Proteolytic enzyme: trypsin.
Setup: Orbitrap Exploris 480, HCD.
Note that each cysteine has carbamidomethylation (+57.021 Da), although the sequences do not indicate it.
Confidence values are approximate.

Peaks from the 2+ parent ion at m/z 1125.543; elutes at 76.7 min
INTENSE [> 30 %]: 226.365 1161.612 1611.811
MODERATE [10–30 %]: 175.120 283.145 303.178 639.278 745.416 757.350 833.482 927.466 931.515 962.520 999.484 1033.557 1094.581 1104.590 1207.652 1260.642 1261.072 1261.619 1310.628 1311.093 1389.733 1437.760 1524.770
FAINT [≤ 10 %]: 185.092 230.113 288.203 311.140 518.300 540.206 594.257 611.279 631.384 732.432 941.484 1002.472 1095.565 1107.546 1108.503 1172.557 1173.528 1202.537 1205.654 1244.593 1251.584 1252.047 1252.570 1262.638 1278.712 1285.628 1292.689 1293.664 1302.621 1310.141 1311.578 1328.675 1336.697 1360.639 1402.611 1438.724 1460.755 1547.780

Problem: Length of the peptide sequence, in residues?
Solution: 19 residues in total.

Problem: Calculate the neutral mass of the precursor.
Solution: With 1.00728 as the proton mass, (m/z − 1.00728) × 2 = 2249.071 Da.

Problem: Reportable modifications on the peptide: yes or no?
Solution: Modifications to report: none.

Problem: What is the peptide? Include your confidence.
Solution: YFDNVSSTELYSVDQELLK
Probability: 0.99

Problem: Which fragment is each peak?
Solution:
mz,ion
1611.811,y14
931.515,y8
1094.581,y9
1524.770,y13
283.145,a2
1207.652,y10
1437.760,y12
639.278,b5
745.416,y6
1336.697,y11
540.206,b4
311.140,b2
611.279,a5

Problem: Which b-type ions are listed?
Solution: b2, b4 and b5.

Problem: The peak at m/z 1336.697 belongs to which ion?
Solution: The peak at m/z 1336.697 belongs to y11, i.e. the last 11 residues (ELYSVDQELLK), charge 1+.

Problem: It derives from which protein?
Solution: La-related protein 1 (LARP1, Q6PKG0), residues 386 to 404.